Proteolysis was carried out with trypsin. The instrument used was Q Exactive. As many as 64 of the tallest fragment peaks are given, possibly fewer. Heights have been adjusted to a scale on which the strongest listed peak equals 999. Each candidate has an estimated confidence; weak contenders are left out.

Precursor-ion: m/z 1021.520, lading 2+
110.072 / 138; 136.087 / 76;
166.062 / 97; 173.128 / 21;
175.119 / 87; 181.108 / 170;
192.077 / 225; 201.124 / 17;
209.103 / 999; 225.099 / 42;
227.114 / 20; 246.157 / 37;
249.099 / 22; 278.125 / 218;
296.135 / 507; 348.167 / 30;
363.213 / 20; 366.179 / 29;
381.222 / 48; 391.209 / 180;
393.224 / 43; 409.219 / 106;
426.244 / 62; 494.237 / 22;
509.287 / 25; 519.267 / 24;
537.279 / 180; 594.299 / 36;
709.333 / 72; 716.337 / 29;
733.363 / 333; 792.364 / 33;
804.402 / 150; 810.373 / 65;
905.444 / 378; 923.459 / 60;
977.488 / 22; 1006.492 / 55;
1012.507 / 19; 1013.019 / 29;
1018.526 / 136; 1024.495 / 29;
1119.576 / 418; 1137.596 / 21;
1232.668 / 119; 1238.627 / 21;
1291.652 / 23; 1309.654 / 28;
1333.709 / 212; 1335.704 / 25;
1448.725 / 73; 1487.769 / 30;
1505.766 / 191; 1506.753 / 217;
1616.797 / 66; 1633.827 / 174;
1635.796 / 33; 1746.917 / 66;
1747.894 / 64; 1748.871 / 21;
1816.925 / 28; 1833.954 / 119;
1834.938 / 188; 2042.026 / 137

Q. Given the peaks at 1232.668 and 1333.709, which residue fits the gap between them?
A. Gap 101.041: threonine (T), residue mass 101.048.

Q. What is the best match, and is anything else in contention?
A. AHSLQGDTLTITAPNEFAR
Posterior probability: 0.99

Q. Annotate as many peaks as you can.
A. 209.10: b2; 296.14: b3; 1119.58: y10; 905.44: y8; 733.36: y6; 278.13: b3-H2O; 1333.71: y12; 1505.77: y14; 391.21: b4-H2O; 537.28: b5; 1633.83: y15; 181.11: a2; 804.40: y7; 110.07: imm H; 2042.03: precursor; 1018.53: y9; 1232.67: y11; 1833.95: y17; 409.22: b4; 175.12: y1; 1448.73: y13; 709.33: b7; 1616.80: y15-NH3; 1746.92: y16; 810.37: b8; 923.46: b9; 1006.49: b10-H2O; 381.22: a4; 393.22: y3; 225.10: internal-HS; 246.16: y2; 594.30: b6; 792.36: b8-H2O; 1487.77: y14-H2O; 1013.02: precursor-NH3++; 1024.50: b10; 716.34: y6-NH3; 1816.93: y17-NH3; 1309.65: b13; 509.29: a5; 519.27: b5-H2O; 1291.65: b13-H2O; 977.49: y18-NH3++; 173.13: internal-SL-CO; 1137.60: b11; 1238.63: b12; 1012.51: precursor-H2O++; 201.12: internal-SL

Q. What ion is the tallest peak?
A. Ion b2 is the peak at m/z 209.103: the first 2 residues (AH), charge 1+.

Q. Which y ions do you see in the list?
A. y1, y2, y3, y6, y7, y8, y9, y10, y11, y12, y13, y14, y15, y16 and y17.

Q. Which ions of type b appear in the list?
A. b2, b3, b4, b5, b6, b7, b8, b9, b10, b11, b12 and b13.

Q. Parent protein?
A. Chromosomal replication initiator protein DnaA (dnaA, P05648), residues 33 to 51.